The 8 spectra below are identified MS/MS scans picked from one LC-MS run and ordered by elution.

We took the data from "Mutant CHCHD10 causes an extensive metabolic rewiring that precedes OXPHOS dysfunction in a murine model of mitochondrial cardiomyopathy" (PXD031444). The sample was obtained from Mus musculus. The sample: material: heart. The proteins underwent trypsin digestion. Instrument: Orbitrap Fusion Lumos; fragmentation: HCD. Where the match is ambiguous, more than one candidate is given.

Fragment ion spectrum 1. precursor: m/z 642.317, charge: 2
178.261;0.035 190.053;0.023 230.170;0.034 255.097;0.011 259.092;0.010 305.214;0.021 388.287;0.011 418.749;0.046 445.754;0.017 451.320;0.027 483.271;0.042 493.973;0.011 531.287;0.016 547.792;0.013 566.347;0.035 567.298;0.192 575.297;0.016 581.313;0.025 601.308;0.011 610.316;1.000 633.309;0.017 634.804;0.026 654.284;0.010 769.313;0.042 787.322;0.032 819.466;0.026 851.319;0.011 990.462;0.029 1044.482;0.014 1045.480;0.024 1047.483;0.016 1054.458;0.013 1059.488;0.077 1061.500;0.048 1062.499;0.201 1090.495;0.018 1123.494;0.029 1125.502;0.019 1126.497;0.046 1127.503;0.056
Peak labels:
ion	m/z
y1 +K[+304.2071]	451.320
y2 +D	566.347
y5++ +GGR	418.749
y6++ +E	483.271
y7++ +E	547.792
b1 +[+42.0106]-M[+15.9949]	190.053
y5-NH3	819.466
b2-CH4SO	255.097
b6-CH4SO	654.284
b7-CH4SO	769.313
precursor-CH4SO++	610.316
precursor-H2O++	633.309
intact tag	305.214
Candidate sequences:
  [+42.0106]-M[+15.9949]EEGGRDK[+304.2071] [90%]

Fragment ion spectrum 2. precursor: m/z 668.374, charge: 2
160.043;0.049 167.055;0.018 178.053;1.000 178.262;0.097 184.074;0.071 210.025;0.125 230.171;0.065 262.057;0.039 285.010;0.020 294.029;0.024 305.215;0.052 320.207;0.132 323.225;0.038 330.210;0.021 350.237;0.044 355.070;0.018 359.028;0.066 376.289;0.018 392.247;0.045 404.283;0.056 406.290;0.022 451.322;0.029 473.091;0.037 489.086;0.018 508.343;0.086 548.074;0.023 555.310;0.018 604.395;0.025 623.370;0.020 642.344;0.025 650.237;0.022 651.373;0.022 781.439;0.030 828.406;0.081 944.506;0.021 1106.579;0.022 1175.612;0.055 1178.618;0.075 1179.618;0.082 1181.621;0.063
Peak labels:
ion	m/z
y1 +K[+304.2071]	451.322
y2 +G	508.343
y3 +D	623.370
y5 +SA	781.439
y6 +Y	944.506
b1 +[+304.2071]-S	392.247
b2 +Y	555.310
b3 +S	642.344
b5 +AD	828.406
intact tag	305.215
Candidate sequences:
  [+304.2071]-SYSADGK[+304.2071] [90%]

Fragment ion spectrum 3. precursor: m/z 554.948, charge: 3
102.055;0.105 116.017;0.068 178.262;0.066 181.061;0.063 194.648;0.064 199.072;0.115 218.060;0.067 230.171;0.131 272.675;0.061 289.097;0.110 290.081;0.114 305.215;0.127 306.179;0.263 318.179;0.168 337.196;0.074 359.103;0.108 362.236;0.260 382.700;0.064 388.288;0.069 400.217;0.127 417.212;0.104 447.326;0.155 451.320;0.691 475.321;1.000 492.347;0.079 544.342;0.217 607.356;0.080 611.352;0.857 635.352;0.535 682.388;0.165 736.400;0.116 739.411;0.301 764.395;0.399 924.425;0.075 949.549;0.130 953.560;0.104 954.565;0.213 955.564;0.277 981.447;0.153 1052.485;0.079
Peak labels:
ion	m/z
y1 +K[+304.2071]	451.320
y2 +C[+57.0215]	611.352
y2++	306.179
y3 +A	682.388
y4 +G	739.411
b1 +[+304.2071]-G	362.236
b2 +I	475.321
b3 +C[+57.0215]	635.352
b4 +E	764.395
b5 +C[+57.0215]	924.425
b6 +G	981.447
b7 +A	1052.485
a2	447.326
a3	607.356
a4	736.400
int(C[+57.0215]G)	218.060
int(C[+57.0215]GA)	289.097
int(C[+57.0215]E)	290.081
Imm-E	102.055
intact tag	305.215
Candidate sequences:
  [+304.2071]-GIC[+57.0215]EC[+57.0215]GAC[+57.0215]K[+304.2071] [99%]

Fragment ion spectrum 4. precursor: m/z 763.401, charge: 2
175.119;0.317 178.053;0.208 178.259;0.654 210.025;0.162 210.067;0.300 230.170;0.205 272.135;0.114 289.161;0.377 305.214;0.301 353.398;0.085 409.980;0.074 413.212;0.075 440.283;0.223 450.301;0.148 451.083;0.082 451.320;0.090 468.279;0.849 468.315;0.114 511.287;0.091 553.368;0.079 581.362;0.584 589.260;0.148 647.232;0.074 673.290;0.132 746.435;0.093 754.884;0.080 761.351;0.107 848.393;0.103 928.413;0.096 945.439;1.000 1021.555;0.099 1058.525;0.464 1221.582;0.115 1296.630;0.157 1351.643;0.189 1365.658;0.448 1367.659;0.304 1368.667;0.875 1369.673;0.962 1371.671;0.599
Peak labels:
ion	m/z
y1 +R	175.119
y2 +N	289.161
y7	761.351
y8 +S	848.393
y9 +P	945.439
y10 +L	1058.525
b1 +[+304.2071]-Y	468.279
b2 +L	581.362
b7	1021.555
y2-NH3	272.135
y6-NH3	673.290
y9-NH3	928.413
a1	440.283
a2	553.368
precursor-NH3++	754.884
intact tag	305.214
Candidate sequences:
  [+304.2071]-YLPSANASENR [99%]

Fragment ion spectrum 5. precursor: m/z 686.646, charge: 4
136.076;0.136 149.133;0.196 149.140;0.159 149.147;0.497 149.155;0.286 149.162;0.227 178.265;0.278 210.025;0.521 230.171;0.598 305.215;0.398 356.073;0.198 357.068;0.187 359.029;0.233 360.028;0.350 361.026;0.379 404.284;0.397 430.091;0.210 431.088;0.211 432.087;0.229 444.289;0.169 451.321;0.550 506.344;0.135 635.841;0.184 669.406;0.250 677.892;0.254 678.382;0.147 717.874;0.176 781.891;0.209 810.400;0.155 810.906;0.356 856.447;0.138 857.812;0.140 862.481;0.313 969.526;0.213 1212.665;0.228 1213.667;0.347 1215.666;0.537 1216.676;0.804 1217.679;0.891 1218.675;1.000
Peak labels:
ion	m/z
y1 +K[+304.2071]	451.321
y3++ +QK[+304.2071]	506.344
b9++	635.841
b11++ +YE	781.891
b12++ +G	810.400
b3-NH3	669.406
Imm-Y	136.076
intact tag	305.215
Candidate sequences:
  [+304.2071]-RPQPEEGATYEGIQK[+304.2071]K[+304.2071] [90%]

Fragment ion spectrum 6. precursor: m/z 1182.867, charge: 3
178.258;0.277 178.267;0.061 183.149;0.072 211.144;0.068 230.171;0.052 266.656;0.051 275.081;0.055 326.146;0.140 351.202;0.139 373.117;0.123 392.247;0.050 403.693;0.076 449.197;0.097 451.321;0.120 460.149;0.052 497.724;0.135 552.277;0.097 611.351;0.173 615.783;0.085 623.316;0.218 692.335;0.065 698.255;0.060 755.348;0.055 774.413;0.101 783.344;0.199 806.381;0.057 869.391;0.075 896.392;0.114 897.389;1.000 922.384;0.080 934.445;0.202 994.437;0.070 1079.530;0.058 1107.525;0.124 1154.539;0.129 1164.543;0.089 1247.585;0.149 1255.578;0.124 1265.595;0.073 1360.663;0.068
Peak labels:
ion	m/z
y1 +K[+304.2071]	451.321
y2 +C[+57.0215]	611.351
y3 +Y	774.413
y4 +C[+57.0215]	934.445
y6 +GY	1154.539
y7 +T	1255.578
y12++	922.384
b1 +[+304.2071]-S	392.247
b2 +C[+57.0215]	552.277
b3 +A	623.316
b4 +C[+57.0215]	783.344
b5 +N	897.389
b6 +P	994.437
b7 +L	1107.525
b8 +G	1164.543
b9 +T	1265.595
b9-H2O	1247.585
b10-H2O	1360.663
a4	755.348
a5	869.391
a7	1079.530
int(PL-CO)	183.149
int(PL)	211.144
int(C[+57.0215]N)	275.081
int(PGGN)	326.146
int(PC[+57.0215]D)	373.117
int(PC[+57.0215]DS)	460.149
Candidate sequences:
  [+304.2071]-SC[+57.0215]AC[+57.0215]NPLGTIPGGNPC[+57.0215]DSETGYC[+57.0215]YC[+57.0215]K[+304.2071] [99%]

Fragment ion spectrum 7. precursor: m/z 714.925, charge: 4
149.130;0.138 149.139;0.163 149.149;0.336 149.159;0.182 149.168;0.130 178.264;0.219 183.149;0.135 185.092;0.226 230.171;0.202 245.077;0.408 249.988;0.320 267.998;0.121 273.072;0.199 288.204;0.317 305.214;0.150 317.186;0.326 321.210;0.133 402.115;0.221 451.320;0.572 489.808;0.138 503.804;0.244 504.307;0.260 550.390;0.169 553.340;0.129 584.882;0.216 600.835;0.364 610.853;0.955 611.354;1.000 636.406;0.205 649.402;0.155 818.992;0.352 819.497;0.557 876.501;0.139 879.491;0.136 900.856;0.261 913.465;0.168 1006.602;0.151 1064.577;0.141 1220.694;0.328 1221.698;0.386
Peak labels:
ion	m/z
y1 +K[+304.2071]	451.320
y2 +V	550.390
y5++ +GEK[+304.2071]	584.882
y6++ +E	649.402
y9++ +PIE	818.992
y10++ +D	876.501
b3++ +[+304.2071]-RGD	317.186
b6 +FLI	1006.602
b6++	503.804
b7++ +V	553.340
b8 +D	1220.694
b8++	610.853
intact tag	305.214
b6++ isotope	504.307
b8++ isotope	611.354
y9++ isotope	819.497
b8 isotope	1221.698
Candidate sequences:
  [+304.2071]-RGDFLIVDPIEEGEK[+304.2071]VK[+304.2071] [99%]

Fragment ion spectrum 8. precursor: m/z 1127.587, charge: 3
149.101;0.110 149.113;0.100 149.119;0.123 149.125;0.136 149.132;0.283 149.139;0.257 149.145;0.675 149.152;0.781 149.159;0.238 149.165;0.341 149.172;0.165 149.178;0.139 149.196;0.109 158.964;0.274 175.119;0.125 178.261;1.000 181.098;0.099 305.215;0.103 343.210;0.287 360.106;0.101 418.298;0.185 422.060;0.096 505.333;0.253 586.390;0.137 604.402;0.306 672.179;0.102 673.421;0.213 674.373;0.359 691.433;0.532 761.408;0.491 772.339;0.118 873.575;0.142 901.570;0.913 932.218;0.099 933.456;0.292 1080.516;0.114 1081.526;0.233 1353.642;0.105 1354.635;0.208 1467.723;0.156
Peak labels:
ion	m/z
y1 +R	175.119
y3 +PA	343.210
y6 +PPH	674.373
y7 +S	761.408
y9 +GD	933.456
y10 +F	1080.516
y12 +C[+57.0215]L	1353.642
b1 +[+304.2071]-L	418.298
b2 +S	505.333
b3 +V	604.402
b4 +S	691.433
b6 +PL	901.570
b3-H2O	586.390
b4-H2O	673.421
a6	873.575
int(EDD)	360.106
intact tag	305.215
Candidate sequences:
  [+304.2071]-LSVSPLPTLTEDDELLC[+57.0215]LFGDSPPHPAR [90%]